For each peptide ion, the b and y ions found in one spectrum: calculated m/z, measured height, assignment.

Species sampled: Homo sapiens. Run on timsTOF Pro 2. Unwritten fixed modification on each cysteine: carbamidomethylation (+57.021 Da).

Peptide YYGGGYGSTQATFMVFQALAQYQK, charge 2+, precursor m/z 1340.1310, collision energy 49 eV
566.29 ... 73 "y4+"
637.33 ... 49 "y5+"
718.28 ... 100 "b7+"
1195.65 ... 64 "y10+"
1206.51 ... 22 "b12+"
1473.76 ... 22 "y12+"

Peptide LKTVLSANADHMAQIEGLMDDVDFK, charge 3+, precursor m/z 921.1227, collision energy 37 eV
242.19 ... 53 "b2+"
294.18 ... 56 "y2+"
343.23 ... 27 "b3+"
409.21 ... 36 "y3+"
442.30 ... 15 "b4+"
508.28 ... 26 "y4+"
555.39 ... 27 "b5+"
575.81 ... 52 "b11++"
623.30 ... 62 "y5+"
641.31 ... 11 "y11++"
641.33 ... 100 "b12++"
642.42 ... 28 "b6+"
676.85 ... 34 "b13++"
705.33 ... 66 "y12++"
713.46 ... 51 "b7+"
738.33 ... 24 "y6+"
740.88 ... 52 "b14++"
797.42 ... 67 "b15++"
861.95 ... 39 "b16++"
869.37 ... 58 "y7+"
874.90 ... 32 "y15++"
890.46 ... 42 "b17++"
947.00 ... 49 "b18++"
982.46 ... 11 "y8+"
1013.56 ... 27 "b10+"
1024.96 ... 59 "y18++"
1039.48 ... 55 "y9+"
1060.47 ... 11 "y19++"
1103.99 ... 84 "y20++"
1127.55 ... 24 "b21++"
1150.62 ... 28 "b11+"
1160.53 ... 27 "y21++"
1168.52 ... 15 "y10+"
1210.07 ... 55 "y22++"
1234.59 ... 38 "b23++"
1260.59 ... 61 "y23++"
1281.60 ... 40 "y11+"
1308.13 ... 58 "b24++"
1409.66 ... 58 "y12+"
1480.70 ... 25 "y13+"
1611.74 ... 23 "y14+"

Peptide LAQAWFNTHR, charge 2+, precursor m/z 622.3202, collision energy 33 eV
312.18 ... 39 "y2+"
313.19 ... 79 "b3+"
384.22 ... 33 "b4+"
413.23 ... 54 "y3+"
527.27 ... 31 "y4+"
570.30 ... 15 "b5+"
674.34 ... 63 "y5+"
831.41 ... 27 "b7+"
860.42 ... 48 "y6+"
931.45 ... 100 "y7+"
932.46 ... 23 "b8+"
1059.51 ... 7 "y8+"
1130.55 ... 36 "y9+"

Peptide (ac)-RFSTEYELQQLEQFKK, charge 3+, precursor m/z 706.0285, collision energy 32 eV
396.73 ... 19 "y6++"
422.28 ... 22 "y3+"
550.33 ... 54 "y4+"
581.33 ... 44 "y9++"
598.78 ... 44 "b9++"
645.86 ... 100 "y10++"
663.31 ... 19 "b5+"
679.38 ... 56 "y5+"
727.39 ... 48 "y11++"
792.46 ... 96 "y6+"
847.90 ... 57 "b13++"
920.52 ... 20 "y7+"
1048.58 ... 78 "y8+"
1161.66 ... 20 "y9+"

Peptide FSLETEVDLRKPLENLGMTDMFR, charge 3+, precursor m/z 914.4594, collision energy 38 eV
235.11 ... 27 "b2+"
453.23 ... 26 "y3+"
477.23 ... 38 "b4+"
712.34 ... 61 "y12++"
776.39 ... 7 "y13++"
829.44 ... 34 "b14++"
854.44 ... 25 "y14++"
857.36 ... 18 "y7+"
910.98 ... 39 "y15++"
968.49 ... 49 "y16++"
970.45 ... 44 "y8+"
1018.03 ... 67 "y17++"
1082.55 ... 19 "y18++"
1084.49 ... 17 "y9+"
1133.07 ... 100 "y19++"
1145.08 ... 33 "b20++"
1190.61 ... 7 "b10+"
1197.59 ... 33 "y20++"
1254.14 ... 29 "y21++"

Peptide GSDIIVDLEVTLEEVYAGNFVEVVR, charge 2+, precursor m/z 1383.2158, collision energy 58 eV
373.26 ... 100 "y3+"
502.30 ... 58 "y4+"
601.37 ... 58 "y5+"
700.35 ... 14 "b7+"
813.44 ... 30 "b8+"
862.48 ... 12 "y7+"
919.50 ... 11 "y8+"
990.54 ... 27 "y9+"
1153.60 ... 35 "y10+"
1255.68 ... 36 "b12+"

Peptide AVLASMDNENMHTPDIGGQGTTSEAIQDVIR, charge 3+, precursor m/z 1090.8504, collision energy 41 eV
387.27 ... 100 "y3+"
870.39 ... 83 "b16++"
928.97 ... 31 "y18++"
979.49 ... 32 "y19++"
1070.48 ... 18 "b21++"
1289.67 ... 14 "y12+"
1292.11 ... 54 "y24++"
1414.61 ... 19 "b13+"
1415.14 ... 49 "y26++"
1458.66 ... 39 "y27++"
1531.77 ... 32 "y15+"

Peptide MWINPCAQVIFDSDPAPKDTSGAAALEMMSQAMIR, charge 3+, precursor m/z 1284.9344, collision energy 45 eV
288.20 ... 56 "y2+"
318.13 ... 69 "b2+"
431.21 ... 36 "b3+"
545.25 ... 31 "b4+"
836.41 ... 67 "y7+"
967.45 ... 37 "y8+"
1004.49 ... 90 "y19++"
1088.53 ... 59 "y21++"
1096.49 ... 39 "y9+"
1144.03 ... 100 "b20++"
1280.62 ... 59 "y11+"
1287.09 ... 39 "b24++"
1377.15 ... 43 "y26++"
1426.68 ... 36 "y27++"
1654.77 ... 74 "y31++"

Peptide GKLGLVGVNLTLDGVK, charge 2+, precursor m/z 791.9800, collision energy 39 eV
299.21 ... 30 "b3+"
303.20 ... 86 "y3+"
356.23 ... 55 "b4+"
418.23 ... 69 "y4+"
469.31 ... 100 "b5+"
568.38 ... 28 "b6+"
625.40 ... 13 "b7+"
632.36 ... 31 "y6+"
724.47 ... 14 "b8+"
838.51 ... 42 "b9+"
859.49 ... 46 "y8+"
958.56 ... 63 "y9+"
1015.58 ... 82 "y10+"
1052.65 ... 52 "b11+"
1114.65 ... 20 "y11+"
1227.73 ... 45 "y12+"
1280.76 ... 14 "b13+"
1284.75 ... 51 "y13+"
1397.84 ... 33 "y14+"
1436.85 ... 12 "b15+"

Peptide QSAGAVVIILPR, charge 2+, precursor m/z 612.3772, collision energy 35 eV
272.17 ... 33 "y2+"
287.14 ... 13 "b3+"
344.16 ... 27 "b4+"
385.26 ... 6 "y3+"
415.19 ... 16 "b5+"
498.34 ... 44 "y4+"
611.42 ... 100 "y5+"
710.49 ... 69 "y6+"
809.56 ... 12 "y7+"
839.50 ... 5 "b9+"
880.60 ... 18 "y8+"
937.62 ... 40 "y9+"
1008.66 ... 24 "y10+"
1095.69 ... 24 "y11+"

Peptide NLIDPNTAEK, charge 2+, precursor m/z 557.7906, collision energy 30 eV
341.22 ... 33 "b3+"
448.24 ... 34 "y4+"
562.28 ... 66 "y5+"
659.34 ... 97 "y6+"
774.36 ... 100 "y7+"
887.45 ... 66 "y8+"

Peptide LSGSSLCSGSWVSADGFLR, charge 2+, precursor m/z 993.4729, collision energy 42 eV
288.20 ... 67 "y2+"
345.18 ... 39 "b4+"
432.21 ... 42 "b5+"
492.29 ... 68 "y4+"
545.29 ... 81 "b6+"
607.32 ... 17 "y5+"
678.36 ... 81 "y6+"
705.32 ... 49 "b7+"
765.39 ... 80 "y7+"
849.38 ... 14 "b9+"
864.46 ... 100 "y8+"
1050.54 ... 17 "y9+"
1122.49 ... 14 "b11+"
1137.57 ... 16 "y10+"
1194.59 ... 14 "y11+"
1221.56 ... 85 "b12+"
1281.62 ... 45 "y12+"
1379.63 ... 17 "b14+"
1441.65 ... 36 "y13+"
1554.74 ... 14 "y14+"

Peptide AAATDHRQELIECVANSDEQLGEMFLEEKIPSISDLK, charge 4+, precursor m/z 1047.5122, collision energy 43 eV
260.20 ... 18 "y2+"
430.19 ... 32 "b5+"
490.73 ... 100 "b9++"
547.27 ... 47 "b10++"
603.81 ... 48 "b11++"
629.85 ... 43 "y11++"
662.37 ... 19 "y6+"
668.34 ... 20 "b12++"
748.35 ... 46 "b13++"
759.42 ... 42 "y7+"
797.89 ... 48 "b14++"
825.44 ... 23 "y14++"
833.40 ... 43 "b15++"
890.43 ... 47 "b16++"
918.48 ... 22 "y16++"
991.46 ... 28 "b18++"
1000.60 ... 48 "y9+"
1103.57 ... 9 "y19++"
1120.01 ... 46 "b20++"
1176.55 ... 17 "b21++"
1204.60 ... 58 "y21++"
1258.69 ... 59 "y11+"
1261.62 ... 58 "y22++"
1297.14 ... 36 "y23++"
1335.67 ... 34 "b12+"
1346.67 ... 21 "y24++"
1426.69 ... 20 "y25++"
1529.70 ... 48 "b27++"
1594.76 ... 32 "b14+"